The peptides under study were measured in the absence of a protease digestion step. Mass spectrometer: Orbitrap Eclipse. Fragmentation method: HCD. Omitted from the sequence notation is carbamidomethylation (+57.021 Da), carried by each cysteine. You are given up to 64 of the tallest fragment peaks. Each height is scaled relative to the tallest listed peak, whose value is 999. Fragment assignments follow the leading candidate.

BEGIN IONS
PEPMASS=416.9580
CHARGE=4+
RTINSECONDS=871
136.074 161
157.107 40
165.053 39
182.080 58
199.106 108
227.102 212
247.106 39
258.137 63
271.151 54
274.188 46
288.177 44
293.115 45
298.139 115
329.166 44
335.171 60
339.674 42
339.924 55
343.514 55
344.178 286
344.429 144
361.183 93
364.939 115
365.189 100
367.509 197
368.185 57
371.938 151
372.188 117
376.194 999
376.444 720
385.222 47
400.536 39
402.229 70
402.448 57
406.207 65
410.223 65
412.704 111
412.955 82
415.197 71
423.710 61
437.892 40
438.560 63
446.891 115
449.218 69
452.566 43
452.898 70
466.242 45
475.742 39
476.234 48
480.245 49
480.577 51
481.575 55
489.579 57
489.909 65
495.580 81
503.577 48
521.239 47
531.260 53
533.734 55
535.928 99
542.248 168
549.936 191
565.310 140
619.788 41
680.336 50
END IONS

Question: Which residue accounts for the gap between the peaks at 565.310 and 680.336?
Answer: With a residue mass of 115.027, aspartate (D) matches the gap of 115.026.

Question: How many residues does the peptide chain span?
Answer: 12 residues in total.

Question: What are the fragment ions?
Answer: y1 = 182.080 | y3 = 466.242 | y4 = 565.310 | y5 = 680.336 | y7²⁺ = 475.742 | y9²⁺ = 619.788 | y11³⁺ = 503.577 | b2 = 271.151 | b6²⁺ = 415.197 | b7³⁺ = 329.166 | b8³⁺ = 367.509 | b9³⁺ = 400.536 | b10³⁺ = 452.566 | y2-NH3 = 293.115 | y3-NH3 = 449.218 | y8-NH3²⁺ = 531.260 | b3-NH3 = 410.223 | b8-NH3²⁺ = 542.248 | prec-NH3⁴⁺ = 412.704 | immonium Y = 136.074 | prec-NH3⁴⁺+i = 412.955 | b10³⁺+i = 452.898

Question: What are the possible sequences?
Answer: RNRCQNRDVRQY (confidence 0.99)

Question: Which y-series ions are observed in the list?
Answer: y1, y3, y4, y5, y7, y9 and y11.

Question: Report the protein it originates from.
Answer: Lysozyme C (LYZ, P61626), residues 131 to 142.